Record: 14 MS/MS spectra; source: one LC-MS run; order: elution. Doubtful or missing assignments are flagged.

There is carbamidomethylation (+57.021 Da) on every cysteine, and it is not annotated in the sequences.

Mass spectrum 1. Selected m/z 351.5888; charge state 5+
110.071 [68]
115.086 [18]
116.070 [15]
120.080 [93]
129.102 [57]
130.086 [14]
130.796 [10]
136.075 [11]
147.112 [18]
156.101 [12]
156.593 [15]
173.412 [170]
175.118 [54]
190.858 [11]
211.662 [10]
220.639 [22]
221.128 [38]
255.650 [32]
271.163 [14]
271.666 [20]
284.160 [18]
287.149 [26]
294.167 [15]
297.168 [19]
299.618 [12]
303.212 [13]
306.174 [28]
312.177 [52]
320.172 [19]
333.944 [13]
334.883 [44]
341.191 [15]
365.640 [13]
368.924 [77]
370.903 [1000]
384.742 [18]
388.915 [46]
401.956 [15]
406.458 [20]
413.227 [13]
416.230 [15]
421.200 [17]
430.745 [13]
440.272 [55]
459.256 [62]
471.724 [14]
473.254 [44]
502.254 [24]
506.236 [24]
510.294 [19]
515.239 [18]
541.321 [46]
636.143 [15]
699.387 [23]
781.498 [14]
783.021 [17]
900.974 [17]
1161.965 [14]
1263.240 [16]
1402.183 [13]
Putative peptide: LTFRPHSTDSATHRK, high, 90%
Bonds covered: 5 of 14; Order not shown by the fragments: L1-D9, S10-A11
Peak assignments: {"110.071": "immonium H", "120.080": "immonium F", "129.102": "y1-H2O+", "130.086": "y1-NH3+", "147.112": "y1+", "220.639": "y3++", "271.163": "y4++", "303.212": "y2+", "341.191": "y6-H2O++", "440.272": "y3+", "541.321": "y4+", "699.387": "y6+"}

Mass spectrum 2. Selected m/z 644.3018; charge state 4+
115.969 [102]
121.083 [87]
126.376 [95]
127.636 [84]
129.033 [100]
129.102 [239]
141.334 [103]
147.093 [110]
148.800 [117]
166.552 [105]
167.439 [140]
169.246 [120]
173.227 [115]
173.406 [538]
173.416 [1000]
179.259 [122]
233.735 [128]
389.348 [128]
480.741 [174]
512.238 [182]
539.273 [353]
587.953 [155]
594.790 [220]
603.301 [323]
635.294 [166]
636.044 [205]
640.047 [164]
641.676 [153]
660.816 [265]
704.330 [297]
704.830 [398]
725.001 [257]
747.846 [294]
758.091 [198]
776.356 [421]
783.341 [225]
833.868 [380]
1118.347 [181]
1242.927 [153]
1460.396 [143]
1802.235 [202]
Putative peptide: VKHLDGEEDGSSDQSQASGTTGGRR, high, 90%
Bonds covered: 7 of 24; Order not shown by the fragments: V1-E8, S15-R25
Peak assignments: {"512.238": "b9++", "539.273": "y11++", "594.790": "y12-NH3++", "603.301": "y12++", "640.047": "prec-NH3++++", "660.816": "y13++", "704.330": "y14++", "704.830": "y14++ 13C", "747.846": "y15++", "776.356": "y16++", "833.868": "y17++"}

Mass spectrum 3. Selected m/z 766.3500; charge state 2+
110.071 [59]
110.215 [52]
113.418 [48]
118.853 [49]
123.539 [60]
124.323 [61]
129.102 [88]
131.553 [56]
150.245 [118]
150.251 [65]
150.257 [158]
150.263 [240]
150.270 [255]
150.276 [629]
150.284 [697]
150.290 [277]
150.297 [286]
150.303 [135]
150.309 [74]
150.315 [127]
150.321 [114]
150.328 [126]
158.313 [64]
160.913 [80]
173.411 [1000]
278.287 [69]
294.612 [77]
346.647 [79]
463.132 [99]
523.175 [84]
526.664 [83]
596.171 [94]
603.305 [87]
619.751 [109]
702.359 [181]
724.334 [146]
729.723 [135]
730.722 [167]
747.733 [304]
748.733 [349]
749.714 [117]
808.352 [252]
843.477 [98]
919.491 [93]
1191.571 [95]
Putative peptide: VCRGHNFCAEGPK, low, 60%
Peak assignments: {"110.071": "immonium H", "129.102": "y1-H2O+", "724.334": "b6+", "808.352": "y7+"}

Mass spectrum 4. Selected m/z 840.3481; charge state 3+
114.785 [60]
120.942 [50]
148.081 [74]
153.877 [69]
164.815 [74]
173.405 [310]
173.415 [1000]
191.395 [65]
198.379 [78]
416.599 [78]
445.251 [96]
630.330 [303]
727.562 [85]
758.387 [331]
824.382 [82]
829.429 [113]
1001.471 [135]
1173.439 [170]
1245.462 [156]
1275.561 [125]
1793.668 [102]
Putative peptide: RAAGGGDAGDDDDAGGCGDAGAGGAVNGR, high, 90%
Bonds covered: 7 of 28; Order not shown by the fragments: R1-D13, G15-C17, G18-D19, G21-A22, G23-A25, V26-R29
Peak assignments: {"445.251": "y4+", "630.330": "y7+", "758.387": "y9+", "829.429": "y10+", "1001.471": "y12+", "1173.439": "b13+", "1275.561": "y15+"}

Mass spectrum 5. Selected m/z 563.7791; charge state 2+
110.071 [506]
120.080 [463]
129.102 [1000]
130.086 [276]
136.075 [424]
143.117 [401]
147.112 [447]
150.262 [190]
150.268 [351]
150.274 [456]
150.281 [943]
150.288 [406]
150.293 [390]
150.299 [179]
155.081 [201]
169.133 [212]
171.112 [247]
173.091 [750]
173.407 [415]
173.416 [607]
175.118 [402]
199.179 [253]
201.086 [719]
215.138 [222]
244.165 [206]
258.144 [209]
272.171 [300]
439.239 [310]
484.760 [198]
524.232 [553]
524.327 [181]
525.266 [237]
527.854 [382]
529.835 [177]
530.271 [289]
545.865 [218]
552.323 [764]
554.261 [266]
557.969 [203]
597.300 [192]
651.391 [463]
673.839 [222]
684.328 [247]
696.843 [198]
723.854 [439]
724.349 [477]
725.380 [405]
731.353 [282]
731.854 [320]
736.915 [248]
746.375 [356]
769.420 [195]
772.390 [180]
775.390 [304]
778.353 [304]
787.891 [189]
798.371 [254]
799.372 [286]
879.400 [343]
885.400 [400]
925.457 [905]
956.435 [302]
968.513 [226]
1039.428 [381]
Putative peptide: GLASNSTFSSR, high, 90%
Bonds covered: 6 of 10; Order not shown by the fragments: G1-L2, T7-S10
Peak assignments: {"120.080": "immonium F", "143.117": "a2+", "171.112": "b2+", "175.118": "y1+", "597.300": "y5+", "684.328": "y6+", "798.371": "y7+", "885.400": "y8+", "956.435": "y9+"}
Further peaks fit a co-eluting peptide: RGPQLVCTGSDDGTVK, 3+, precursor 563.95. Ions: y1+ 147.112, b4+ 439.239, b5+ 552.323, b6+ 651.391, y8+ 778.353, y9+ 879.400, y10+ 1039.428

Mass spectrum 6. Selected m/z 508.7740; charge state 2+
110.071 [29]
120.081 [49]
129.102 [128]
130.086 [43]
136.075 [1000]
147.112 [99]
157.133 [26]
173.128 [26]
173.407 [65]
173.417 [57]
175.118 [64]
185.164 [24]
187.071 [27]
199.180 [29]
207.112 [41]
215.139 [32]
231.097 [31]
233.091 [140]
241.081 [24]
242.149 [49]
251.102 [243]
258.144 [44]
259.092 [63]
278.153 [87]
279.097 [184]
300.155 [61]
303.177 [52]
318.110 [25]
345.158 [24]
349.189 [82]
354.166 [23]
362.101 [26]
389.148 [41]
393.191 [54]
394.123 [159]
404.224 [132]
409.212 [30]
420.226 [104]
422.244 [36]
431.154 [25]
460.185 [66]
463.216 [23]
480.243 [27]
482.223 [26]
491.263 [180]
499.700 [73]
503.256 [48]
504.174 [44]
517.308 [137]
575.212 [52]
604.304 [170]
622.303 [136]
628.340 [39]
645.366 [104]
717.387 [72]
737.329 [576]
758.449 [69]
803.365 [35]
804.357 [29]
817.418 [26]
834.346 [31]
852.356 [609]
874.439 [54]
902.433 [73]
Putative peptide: ADLLTAEQR, high, 90%
Bonds covered: 6 of 8; Order not shown by the fragments: A1-D2, A6-E7
Peak assignments: {"175.118": "y1+", "187.071": "b2+", "300.155": "b3+", "303.177": "y2+", "503.256": "y4+", "604.304": "y5+", "717.387": "y6+"}
Further peaks fit a co-eluting peptide: YDDMAAAMK, 2+, precursor 508.22. Ions: y1+ 147.112, y2+ 278.153, b2+ 279.097, y3+ 349.189, b3+ 394.123, y4+ 420.226, y5+ 491.263, y6+ 622.303, y7+ 737.329, y8+ 852.356

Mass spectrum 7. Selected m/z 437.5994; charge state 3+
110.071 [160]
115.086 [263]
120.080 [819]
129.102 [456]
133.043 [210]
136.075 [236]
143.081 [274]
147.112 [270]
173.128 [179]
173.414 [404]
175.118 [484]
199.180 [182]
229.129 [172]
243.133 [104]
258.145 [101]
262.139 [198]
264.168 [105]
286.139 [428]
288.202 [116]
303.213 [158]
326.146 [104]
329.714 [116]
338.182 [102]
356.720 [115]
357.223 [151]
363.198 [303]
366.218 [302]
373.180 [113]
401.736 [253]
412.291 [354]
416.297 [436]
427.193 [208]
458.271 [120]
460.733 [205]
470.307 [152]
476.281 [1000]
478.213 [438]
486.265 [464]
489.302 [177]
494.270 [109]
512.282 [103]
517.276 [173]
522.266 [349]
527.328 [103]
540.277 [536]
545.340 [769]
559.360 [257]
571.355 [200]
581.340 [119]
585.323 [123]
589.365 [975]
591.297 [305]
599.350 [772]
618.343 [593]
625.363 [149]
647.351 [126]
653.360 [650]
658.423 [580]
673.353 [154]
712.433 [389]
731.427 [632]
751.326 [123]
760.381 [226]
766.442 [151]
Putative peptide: MTILPPLEKLR, high, 90%
Bonds covered: 5 of 10; Order not shown by the fragments: M1-P6
Peak assignments: {"175.118": "y1+", "264.168": "y4-H2O++", "288.202": "y2+", "329.714": "y5++", "416.297": "y3+", "527.328": "y4-H2O+", "545.340": "y4+", "658.423": "y5+"}
Further peaks fit a co-eluting peptide: DGLILTSR, 2+, precursor 437.76. Ions: b3+ 286.139, y3+ 363.198, y4+ 476.281, y5+ 589.365

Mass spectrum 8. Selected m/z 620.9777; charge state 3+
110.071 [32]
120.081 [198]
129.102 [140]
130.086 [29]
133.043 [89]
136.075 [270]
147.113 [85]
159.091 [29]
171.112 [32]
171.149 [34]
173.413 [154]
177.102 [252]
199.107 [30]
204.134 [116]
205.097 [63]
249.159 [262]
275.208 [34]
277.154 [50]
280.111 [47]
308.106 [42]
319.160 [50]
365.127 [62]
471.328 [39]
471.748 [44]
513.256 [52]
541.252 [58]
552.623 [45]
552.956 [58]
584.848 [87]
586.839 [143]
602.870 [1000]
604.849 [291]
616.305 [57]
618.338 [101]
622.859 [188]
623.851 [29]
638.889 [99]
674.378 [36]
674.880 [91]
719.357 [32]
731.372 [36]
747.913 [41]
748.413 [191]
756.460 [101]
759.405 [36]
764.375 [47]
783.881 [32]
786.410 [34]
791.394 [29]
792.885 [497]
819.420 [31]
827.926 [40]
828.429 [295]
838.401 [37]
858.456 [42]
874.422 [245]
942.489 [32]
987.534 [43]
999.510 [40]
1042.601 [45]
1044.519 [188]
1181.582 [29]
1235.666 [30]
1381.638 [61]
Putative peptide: VVAYNEWGPGESSQPIK, low, 60%
Peak assignments: {"129.102": "y1-H2O+", "130.086": "y1-NH3+", "136.075": "immonium Y", "147.113": "y1+", "159.091": "immonium W", "171.149": "a2+", "471.748": "y9++", "942.489": "y9+", "999.510": "y10+"}

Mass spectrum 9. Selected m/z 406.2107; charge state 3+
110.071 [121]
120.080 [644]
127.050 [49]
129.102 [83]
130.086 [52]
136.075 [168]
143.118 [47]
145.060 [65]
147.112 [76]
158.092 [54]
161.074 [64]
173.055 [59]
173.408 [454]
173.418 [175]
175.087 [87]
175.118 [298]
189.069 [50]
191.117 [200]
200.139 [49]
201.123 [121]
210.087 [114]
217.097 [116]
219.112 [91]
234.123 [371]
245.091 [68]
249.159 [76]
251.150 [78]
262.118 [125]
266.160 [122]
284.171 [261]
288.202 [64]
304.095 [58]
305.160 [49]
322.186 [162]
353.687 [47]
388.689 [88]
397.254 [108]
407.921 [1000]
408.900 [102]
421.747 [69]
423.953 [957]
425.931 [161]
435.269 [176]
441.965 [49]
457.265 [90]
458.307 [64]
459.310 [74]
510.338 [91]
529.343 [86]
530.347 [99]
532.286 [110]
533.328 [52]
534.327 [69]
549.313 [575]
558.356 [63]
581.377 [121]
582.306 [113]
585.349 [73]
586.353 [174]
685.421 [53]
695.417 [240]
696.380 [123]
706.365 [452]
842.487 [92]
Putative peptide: DGMAFNALIHK, very high, 99%
Bonds covered: 9 of 10; Order not shown by the fragments: D1-G2
Peak assignments: {"110.071": "immonium H", "120.080": "immonium F", "129.102": "y1-H2O+", "130.086": "y1-NH3+", "145.060": "a2+", "147.112": "y1+", "173.055": "b2+", "266.160": "y2-H2O+", "284.171": "y2+", "304.095": "b3+", "397.254": "y3+", "421.747": "y7++", "435.269": "int. ALIH", "457.265": "y8++", "510.338": "y4+", "581.377": "y5+", "695.417": "y6+", "842.487": "y7+"}

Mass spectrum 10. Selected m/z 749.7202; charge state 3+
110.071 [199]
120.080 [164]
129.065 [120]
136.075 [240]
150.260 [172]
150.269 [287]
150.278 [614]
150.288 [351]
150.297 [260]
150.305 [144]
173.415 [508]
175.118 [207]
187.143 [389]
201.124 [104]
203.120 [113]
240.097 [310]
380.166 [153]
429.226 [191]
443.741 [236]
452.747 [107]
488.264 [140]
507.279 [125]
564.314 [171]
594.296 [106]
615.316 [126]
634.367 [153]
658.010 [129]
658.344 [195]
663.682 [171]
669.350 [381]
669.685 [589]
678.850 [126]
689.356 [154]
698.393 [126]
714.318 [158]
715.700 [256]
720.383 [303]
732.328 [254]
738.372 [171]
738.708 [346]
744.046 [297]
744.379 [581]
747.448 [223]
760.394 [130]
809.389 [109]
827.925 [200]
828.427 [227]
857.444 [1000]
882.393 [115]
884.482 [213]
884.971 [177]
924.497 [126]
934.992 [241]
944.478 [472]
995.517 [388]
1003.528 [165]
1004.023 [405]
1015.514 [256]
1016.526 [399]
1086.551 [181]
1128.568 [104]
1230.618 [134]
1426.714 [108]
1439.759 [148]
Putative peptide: [+42.0106]-SQPPIGGAAPATAAASPAAAATEAR, high, 90%
Bonds covered: 9 of 24; Order not shown by the fragments: S1-Q2, P3-A9, P10-A13, A19-A24
Peak assignments: {"175.118": "y1+", "240.097": "b2-H2O+", "429.226": "y9++", "689.356": "y7+", "744.046": "prec-NH3+++", "744.379": "prec-NH3+++ 13C", "760.394": "y8+", "857.444": "y9+", "944.478": "y10+", "995.517": "y23++", "1015.514": "y11+", "1086.551": "y12+", "1426.714": "y16+"}
Further peaks fit a co-eluting peptide: NQHTLSQPLTDEHLQALFR, 3+, precursor 750.06. Ions: b3+ 380.166, b5+ 594.296, y5+ 634.367, y6+ 747.448, b7+ 809.389, y12+ 1439.759

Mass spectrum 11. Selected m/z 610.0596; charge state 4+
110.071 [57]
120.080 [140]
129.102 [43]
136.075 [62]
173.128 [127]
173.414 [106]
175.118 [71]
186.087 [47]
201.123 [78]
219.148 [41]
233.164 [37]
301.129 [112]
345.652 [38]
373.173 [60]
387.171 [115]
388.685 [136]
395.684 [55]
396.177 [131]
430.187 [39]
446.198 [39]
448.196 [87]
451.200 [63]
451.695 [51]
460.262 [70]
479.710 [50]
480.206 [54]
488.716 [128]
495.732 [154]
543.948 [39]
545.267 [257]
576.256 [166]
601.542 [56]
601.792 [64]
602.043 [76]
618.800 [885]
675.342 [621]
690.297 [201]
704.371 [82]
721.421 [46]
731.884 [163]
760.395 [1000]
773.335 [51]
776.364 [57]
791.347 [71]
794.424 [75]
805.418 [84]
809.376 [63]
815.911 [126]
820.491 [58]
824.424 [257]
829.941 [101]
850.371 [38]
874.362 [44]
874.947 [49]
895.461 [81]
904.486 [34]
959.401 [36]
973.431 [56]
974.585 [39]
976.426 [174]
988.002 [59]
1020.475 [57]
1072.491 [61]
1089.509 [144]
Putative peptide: ISDFGQMASGLNIDDRRATELK, high, 90%
Bonds covered: 6 of 21; Order not shown by the fragments: I1-S2, D3-F4, G5-Q6, S9-E20, L21-K22
Peak assignments: {"120.080": "immonium F", "129.102": "y1-H2O+", "173.128": "a2+", "201.123": "b2+", "794.424": "y14++", "829.941": "y15++", "850.371": "b8+", "895.461": "y16++", "988.002": "y18++", "1089.509": "b20++"}

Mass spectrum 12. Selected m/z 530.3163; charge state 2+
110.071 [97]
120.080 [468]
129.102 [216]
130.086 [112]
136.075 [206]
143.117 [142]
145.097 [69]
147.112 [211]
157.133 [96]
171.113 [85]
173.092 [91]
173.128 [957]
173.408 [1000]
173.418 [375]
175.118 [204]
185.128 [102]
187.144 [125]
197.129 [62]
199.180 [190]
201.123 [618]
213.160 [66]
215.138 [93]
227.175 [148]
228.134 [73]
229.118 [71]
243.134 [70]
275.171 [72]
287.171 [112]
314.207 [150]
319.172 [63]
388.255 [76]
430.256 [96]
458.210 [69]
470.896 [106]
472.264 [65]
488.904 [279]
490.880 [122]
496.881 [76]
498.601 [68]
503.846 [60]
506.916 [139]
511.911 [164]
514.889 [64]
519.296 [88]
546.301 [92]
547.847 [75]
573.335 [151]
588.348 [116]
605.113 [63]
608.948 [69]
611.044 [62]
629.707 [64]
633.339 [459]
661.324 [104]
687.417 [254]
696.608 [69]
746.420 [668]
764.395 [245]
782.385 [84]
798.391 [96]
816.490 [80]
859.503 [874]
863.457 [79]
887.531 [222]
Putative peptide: SLLLNMLQK, very high, 99%
Bonds covered: 7 of 8; Order not shown by the fragments: S1-L2
Peak assignments: {"129.102": "y1-H2O+", "130.086": "y1-NH3+", "147.112": "y1+", "173.128": "a2+", "201.123": "b2+", "275.171": "y2+", "314.207": "b3+", "388.255": "y3+", "430.256": "y7++", "519.296": "y4+", "633.339": "y5+", "746.420": "y6+", "859.503": "y7+"}

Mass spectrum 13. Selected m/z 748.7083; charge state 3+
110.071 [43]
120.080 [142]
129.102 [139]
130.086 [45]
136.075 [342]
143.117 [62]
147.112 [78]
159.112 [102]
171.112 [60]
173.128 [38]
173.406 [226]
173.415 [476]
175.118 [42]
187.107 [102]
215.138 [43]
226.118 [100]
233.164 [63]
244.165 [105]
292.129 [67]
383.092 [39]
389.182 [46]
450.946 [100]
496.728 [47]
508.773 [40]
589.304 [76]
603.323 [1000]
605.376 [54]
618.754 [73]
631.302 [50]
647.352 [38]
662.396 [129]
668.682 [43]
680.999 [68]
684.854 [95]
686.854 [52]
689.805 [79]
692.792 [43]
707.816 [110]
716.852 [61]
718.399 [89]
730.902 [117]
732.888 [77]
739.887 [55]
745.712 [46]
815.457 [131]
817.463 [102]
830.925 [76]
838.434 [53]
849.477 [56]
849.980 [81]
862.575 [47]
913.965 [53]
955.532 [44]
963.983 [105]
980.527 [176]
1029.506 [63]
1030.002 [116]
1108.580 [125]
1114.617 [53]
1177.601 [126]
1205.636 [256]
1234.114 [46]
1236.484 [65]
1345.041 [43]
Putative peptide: SVMTEEYKVPDGM[+15.9949]VGFIIGR, high, 90%
Bonds covered: 6 of 19; Order not shown by the fragments: S1-V2, T4-V9, P10-V14, F16-G19
Peak assignments: {"120.080": "immonium F", "136.075": "immonium Y", "159.112": "a2+", "175.118": "y1+", "187.107": "b2+", "589.304": "y11++", "605.376": "y5+", "662.396": "y6+", "963.983": "y17++", "1029.506": "y18++", "1030.002": "y18++ 13C", "1177.601": "y11+"}

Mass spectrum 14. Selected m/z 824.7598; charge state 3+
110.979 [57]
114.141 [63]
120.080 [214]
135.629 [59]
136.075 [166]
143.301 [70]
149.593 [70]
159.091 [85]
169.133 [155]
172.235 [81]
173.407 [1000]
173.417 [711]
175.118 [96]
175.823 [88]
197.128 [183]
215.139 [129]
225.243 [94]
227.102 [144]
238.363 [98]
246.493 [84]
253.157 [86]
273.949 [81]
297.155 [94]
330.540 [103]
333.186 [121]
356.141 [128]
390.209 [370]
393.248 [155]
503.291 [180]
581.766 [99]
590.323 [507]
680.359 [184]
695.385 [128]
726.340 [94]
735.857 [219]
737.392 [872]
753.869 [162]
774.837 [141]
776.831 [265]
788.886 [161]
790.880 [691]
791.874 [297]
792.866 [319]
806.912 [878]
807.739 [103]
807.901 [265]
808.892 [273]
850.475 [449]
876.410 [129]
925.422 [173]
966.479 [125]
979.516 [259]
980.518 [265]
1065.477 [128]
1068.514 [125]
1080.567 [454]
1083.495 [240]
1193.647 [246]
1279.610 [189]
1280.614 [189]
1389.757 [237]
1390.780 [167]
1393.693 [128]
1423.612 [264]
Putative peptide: LAPEEEAGGAGTPVITEIFSLGGTR, very high, 99%
Bonds covered: 12 of 24; Order not shown by the fragments: L1-A10, G11-T12, P13-V14, G23-T24
Peak assignments: {"120.080": "immonium F", "175.118": "y1+", "333.186": "y3+", "356.141": "int. PEE", "390.209": "y4+", "503.291": "y5+", "590.323": "y6+", "695.385": "y13++", "737.392": "y7+", "850.475": "y8+", "925.422": "b10+", "979.516": "y9+", "980.518": "y9+ 13C", "1065.477": "b12-H2O+", "1080.567": "y10+", "1083.495": "b12+", "1193.647": "y11+", "1279.610": "b14+", "1280.614": "b14+ 13C", "1389.757": "y13+"}

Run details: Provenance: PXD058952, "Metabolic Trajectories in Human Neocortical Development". Species: Homo sapiens. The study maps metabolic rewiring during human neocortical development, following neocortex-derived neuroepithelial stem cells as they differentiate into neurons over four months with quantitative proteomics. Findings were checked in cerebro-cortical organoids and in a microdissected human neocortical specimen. Enzymatic digestion was performed using trypsin. Data were collected with HCD fragmentation on Orbitrap Fusion.